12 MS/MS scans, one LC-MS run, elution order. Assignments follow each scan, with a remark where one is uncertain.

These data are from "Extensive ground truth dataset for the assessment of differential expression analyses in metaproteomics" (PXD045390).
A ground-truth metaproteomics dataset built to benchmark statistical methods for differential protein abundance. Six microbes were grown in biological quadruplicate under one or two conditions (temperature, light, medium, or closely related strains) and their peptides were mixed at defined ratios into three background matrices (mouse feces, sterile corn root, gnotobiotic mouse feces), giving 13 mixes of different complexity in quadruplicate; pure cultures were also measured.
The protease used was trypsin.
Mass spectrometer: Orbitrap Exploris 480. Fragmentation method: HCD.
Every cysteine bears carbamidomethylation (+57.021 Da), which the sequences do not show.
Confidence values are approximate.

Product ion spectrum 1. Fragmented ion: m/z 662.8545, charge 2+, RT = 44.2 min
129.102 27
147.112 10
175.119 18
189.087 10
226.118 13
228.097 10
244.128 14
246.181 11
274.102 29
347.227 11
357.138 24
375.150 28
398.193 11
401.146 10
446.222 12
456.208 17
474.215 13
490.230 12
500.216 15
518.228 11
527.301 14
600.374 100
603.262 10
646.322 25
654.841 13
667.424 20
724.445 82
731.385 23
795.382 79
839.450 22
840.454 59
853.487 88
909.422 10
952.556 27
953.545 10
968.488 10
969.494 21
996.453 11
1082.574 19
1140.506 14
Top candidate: DKIEPYVAPHR
Reliability: 85%
Formula: C60H93N17O17
Precursor error: +0.7 ppm
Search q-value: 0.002
Observed mass: 1323.694 Da
Interpreted peaks:
175.119	y1
226.118	b2-H2O
244.128	b2
839.450	y7
968.488	y8
Likely co-fragmented peptide: TGDTVEGPIRGPK (2+), giving y1 147.112, b3 274.102, b4 375.150, b6 603.262, y6 667.424, y7 724.445, y8 853.487, y9 952.556

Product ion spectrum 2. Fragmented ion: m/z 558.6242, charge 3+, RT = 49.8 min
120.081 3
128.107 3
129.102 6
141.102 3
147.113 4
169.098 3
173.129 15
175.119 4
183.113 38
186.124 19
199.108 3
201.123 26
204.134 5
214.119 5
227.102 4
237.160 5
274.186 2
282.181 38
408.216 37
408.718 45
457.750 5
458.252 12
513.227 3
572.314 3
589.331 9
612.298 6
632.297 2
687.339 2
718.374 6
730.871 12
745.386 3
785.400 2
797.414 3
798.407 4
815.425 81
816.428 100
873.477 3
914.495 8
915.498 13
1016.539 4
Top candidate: NVSEATAQKIDNEVR
Reliability: 90%
Formula: C68H116N22O27
Precursor error: +7.6 ppm
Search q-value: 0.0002
Observed mass: 1672.851 Da
Interpreted peaks:
175.119	y1
186.124	a2
214.119	b2
274.186	y2
632.297	y5
730.871	y13^2
745.386	y6
873.477	y7
Likely co-fragmented peptide: VTVPEGTQVGK (2+), giving y1 147.113, b2 201.123, y2 204.134, y6 589.331, y7 718.374, y8 815.425, y9 914.495

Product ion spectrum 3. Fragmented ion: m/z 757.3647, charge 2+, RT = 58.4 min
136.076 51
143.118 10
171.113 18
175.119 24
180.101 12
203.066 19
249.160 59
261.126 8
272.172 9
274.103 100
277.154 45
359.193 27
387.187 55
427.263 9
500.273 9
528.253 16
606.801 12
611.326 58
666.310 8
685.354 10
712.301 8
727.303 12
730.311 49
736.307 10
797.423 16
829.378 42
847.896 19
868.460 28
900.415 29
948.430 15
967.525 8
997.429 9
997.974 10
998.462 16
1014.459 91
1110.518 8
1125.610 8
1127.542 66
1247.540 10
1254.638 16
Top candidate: SDAIINAVSDTHDR
Reliability: 99%
Formula: C61H100N20O25
Precursor error: -1.3 ppm
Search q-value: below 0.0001
Observed mass: 1512.715 Da
Interpreted peaks:
143.118	int(AV-CO)
171.113	int(AV)
175.119	y1
203.066	b2
274.103	b3
359.193	a4
387.187	b4
500.273	b5
528.253	y4
685.354	b7
712.301	y6-H2O
730.311	y6
829.378	y7
900.415	y8
997.429	y9-NH3
1014.459	y9
1110.518	y10-NH3
1127.542	y10
Likely co-fragmented peptide: IM(+15.99)EGTVASVPPQGGR (2+), giving b2 261.126, y6 611.326, y8 797.423, y9 868.460, y10 967.525, y13 1254.638

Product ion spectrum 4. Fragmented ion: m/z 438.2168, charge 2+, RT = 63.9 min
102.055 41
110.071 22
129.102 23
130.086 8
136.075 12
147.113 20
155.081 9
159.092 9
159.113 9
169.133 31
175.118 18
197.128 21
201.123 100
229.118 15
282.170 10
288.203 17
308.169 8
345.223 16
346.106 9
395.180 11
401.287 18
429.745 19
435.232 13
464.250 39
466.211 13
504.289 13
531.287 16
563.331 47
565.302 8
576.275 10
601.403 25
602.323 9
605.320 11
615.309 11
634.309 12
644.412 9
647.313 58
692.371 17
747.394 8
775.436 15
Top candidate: DLANWEK
Reliability: 85%
Formula: C39H58N10O13
Precursor error: +0.6 ppm
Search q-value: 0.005
Observed mass: 874.419 Da
Interpreted peaks:
102.055	imm. E
129.102	y1-H2O
130.086	y1-NH3
147.113	y1
159.092	imm. W
201.123	a2
229.118	b2
576.275	y4
647.313	y5

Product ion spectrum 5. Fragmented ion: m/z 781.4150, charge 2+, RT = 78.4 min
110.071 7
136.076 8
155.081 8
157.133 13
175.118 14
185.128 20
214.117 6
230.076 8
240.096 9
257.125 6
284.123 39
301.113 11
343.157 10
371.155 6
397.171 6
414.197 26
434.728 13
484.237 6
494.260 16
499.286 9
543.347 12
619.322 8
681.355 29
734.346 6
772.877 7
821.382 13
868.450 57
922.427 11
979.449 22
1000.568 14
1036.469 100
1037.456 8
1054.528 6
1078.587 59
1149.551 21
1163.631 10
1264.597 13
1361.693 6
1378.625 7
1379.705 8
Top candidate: ISPGEPLPPEGEIAR
Reliability: 90%
Formula: C69H112N18O23
Precursor error: +0.4 ppm
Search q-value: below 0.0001
Observed mass: 1560.815 Da
Interpreted peaks:
175.118	y1
284.123	int(PGE)
371.155	int(SPGE)
434.728	y8^2
484.237	b5
494.260	int(PGEPL)
681.355	y13^2
868.450	y8
1078.587	y10
1361.693	y13
Likely co-fragmented peptide: IANDLGGTSDMLAER (2+), giving b2 185.128, b4 414.197, y5 619.322, y6 734.346, y7 821.382, y8 922.427, y9 979.449, y10 1036.469, y11 1149.551, y13 1378.625

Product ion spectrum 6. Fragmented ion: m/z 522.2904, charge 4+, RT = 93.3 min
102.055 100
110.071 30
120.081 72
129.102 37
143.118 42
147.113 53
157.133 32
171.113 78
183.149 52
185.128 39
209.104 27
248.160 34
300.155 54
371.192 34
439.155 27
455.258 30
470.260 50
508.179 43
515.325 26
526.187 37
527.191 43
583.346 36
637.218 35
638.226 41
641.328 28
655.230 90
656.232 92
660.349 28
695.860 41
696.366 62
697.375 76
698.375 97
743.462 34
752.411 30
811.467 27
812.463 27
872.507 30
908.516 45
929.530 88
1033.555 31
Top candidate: VALDAILAASQPHHFPAVTK
Reliability: 90%
Formula: C96H152N26O26
Precursor error: -2.2 ppm
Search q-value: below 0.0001
Observed mass: 2085.132 Da
Interpreted peaks:
110.071	imm. H
120.081	imm. F
129.102	y1-H2O
143.118	a2
147.113	y1
171.113	b2
248.160	y2
300.155	int(ALD)
371.192	int(ALDA)
470.260	b5
515.325	y5
583.346	b6
660.349	y12^2
695.860	y13^2
696.366	y13^2 13C
752.411	y14^2
1033.555	y9

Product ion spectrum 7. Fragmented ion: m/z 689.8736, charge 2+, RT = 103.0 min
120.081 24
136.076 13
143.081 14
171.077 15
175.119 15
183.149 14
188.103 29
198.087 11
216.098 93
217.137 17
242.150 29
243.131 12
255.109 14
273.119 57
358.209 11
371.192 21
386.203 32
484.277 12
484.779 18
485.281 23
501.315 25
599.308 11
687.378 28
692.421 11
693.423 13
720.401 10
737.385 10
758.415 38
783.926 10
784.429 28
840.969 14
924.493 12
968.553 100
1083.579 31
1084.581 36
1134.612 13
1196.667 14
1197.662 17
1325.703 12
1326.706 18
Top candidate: MIGLNIAAYDAVK
Reliability: 45%
Alternatives: MIGINIAAYDAVK - 45%
Observed mass: 1377.733 Da
Interpreted peaks (top candidate):
136.076	imm. Y
217.137	a2
737.385	y7
784.429	b8
1134.612	y11
Likely co-fragmented peptide: NTGLIGAIELDPIAGEPTKR (3+), giving y1 175.119, b2 216.098, b3 273.119, b4 386.203, y4 501.315, y6 687.378, y7 758.415, y9 968.553, y10 1083.579, y11 1196.667, y12 1325.703

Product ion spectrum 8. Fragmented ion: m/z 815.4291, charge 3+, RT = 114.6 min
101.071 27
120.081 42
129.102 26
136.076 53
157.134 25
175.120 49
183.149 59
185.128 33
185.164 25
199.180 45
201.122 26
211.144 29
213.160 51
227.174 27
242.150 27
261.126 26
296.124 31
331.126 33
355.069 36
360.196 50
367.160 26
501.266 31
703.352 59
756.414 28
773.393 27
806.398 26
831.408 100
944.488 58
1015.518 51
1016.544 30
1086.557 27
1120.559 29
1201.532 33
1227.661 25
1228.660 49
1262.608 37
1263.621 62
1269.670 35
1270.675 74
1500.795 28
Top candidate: ILPGPHPFVAAEEAAIQENWVR
Reliability: 90%
Formula: C113H170N30O31
Precursor error: +0.3 ppm
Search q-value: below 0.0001
Observed mass: 2443.265 Da
Interpreted peaks:
101.071	imm. Q
120.081	imm. F
175.120	y1
199.180	a2
227.174	b2
242.150	int(VAA)
703.352	y5
831.408	y6
944.488	y7
1015.518	y8
1086.557	y9
1500.795	b15

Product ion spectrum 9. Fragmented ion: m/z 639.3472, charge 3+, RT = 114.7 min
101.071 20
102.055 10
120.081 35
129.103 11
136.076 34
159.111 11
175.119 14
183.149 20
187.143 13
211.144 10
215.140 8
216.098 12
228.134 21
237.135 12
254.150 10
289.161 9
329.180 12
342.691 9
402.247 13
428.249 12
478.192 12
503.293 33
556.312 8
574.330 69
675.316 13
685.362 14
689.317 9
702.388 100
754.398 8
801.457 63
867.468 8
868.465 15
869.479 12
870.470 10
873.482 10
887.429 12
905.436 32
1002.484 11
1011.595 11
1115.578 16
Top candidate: ASLGVQSFDPIVQATINR
Reliability: 99%
Formula: C84H138N24O27
Precursor error: +1.8 ppm
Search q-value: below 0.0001
Observed mass: 1915.020 Da
Interpreted peaks:
101.071	imm. Q
120.081	imm. F
175.119	y1
183.149	int(PI-CO)
187.143	int(TI-CO)
211.144	int(PI)
215.140	int(TI)
216.098	int(QS)
228.134	int(VQ)
254.150	b3-H2O
289.161	y2
329.180	b4
342.691	y6-H2O^2
402.247	y3
428.249	b5
478.192	int(QSFD)
503.293	y4
556.312	b6
574.330	y5
685.362	y6-NH3
702.388	y6
801.457	y7
870.470	y16-H2O^2
887.429	b9-H2O
905.436	b9
1002.484	b10
1011.595	y9
1115.578	b11

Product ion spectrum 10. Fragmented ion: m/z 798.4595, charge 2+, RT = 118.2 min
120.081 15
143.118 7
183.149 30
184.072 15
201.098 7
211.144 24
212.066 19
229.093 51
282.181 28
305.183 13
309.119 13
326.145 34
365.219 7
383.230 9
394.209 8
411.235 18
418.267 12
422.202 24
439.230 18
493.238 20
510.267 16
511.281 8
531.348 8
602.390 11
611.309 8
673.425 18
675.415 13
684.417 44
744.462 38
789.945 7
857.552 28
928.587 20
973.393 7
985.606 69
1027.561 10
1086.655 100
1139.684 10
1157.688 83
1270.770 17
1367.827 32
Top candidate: NNPLATGAIAAALLGTK
Reliability: 99%
Formula: C70H122N20O22
Precursor error: +0.1 ppm
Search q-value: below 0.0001
Observed mass: 1594.904 Da
Interpreted peaks:
183.149	int(PL-CO)
201.098	a2
211.144	int(PL)
212.066	b2-NH3
229.093	b2
282.181	int(PLA)
305.183	y3
309.119	b3-NH3
326.145	b3
383.230	int(PLAT)
411.235	a4
418.267	y4
422.202	b4-NH3
439.230	b4
493.238	b5-NH3
510.267	b5
531.348	y5
602.390	y6
611.309	b6
673.425	y7
675.415	y15-H2O^2
684.417	y15^2
744.462	y8
789.945	p-NH3^2
857.552	y9
928.587	y10
985.606	y11
1086.655	y12
1139.684	y13-H2O
1157.688	y13
1270.770	y14
1367.827	y15

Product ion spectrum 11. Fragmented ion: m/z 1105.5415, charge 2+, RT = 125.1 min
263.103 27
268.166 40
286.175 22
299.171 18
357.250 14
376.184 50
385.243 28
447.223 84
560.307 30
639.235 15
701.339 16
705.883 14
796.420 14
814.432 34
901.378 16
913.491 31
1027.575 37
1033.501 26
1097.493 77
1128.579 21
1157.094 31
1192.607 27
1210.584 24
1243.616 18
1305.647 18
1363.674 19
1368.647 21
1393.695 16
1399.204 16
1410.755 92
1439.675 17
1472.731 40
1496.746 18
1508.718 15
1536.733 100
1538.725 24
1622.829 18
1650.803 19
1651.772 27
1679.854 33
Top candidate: DFLALNPAGTLPVYVDDSM(+15.99)R
Reliability: 99%
Formula: C98H152N24O32S
Precursor error: -1.8 ppm
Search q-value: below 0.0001
Observed mass: 2209.068 Da
Interpreted peaks:
263.103	b2
299.171	int(ALN)
376.184	b3
447.223	b4
560.307	b5
639.235	y5
901.378	y7
1097.493	y9
1210.584	y10
1368.647	y12
1439.675	y13
1472.731	y14-CH4SO
1536.733	y14
1650.803	y15

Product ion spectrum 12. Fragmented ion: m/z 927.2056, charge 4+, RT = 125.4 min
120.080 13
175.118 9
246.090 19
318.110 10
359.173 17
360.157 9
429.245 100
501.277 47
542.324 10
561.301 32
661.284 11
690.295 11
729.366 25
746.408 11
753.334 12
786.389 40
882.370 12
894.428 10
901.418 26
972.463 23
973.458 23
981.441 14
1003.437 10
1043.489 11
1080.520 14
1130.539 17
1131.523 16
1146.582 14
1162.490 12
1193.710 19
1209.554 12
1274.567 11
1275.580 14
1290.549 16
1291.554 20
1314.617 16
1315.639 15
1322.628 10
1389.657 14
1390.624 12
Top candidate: AMDMIQGQQTSGATSIAQWAAVEALNGTQGFIPANK
Reliability: 60%
Observed mass: 3704.793 Da
Interpreted peaks:
120.080	imm. F
318.110	b3
360.157	int(DMI)
429.245	y4
542.324	y5
690.295	b6
746.408	y7
1003.437	b9
1146.582	y11
Likely co-fragmented peptide: NMITGAAQMDGAILVCSAADGPMPQTR (3+), giving y1 175.118, b2 246.090, b3 359.173, y4 501.277, y6 729.366, y7 786.389, y8 901.418, y10 1043.489, y12 1290.549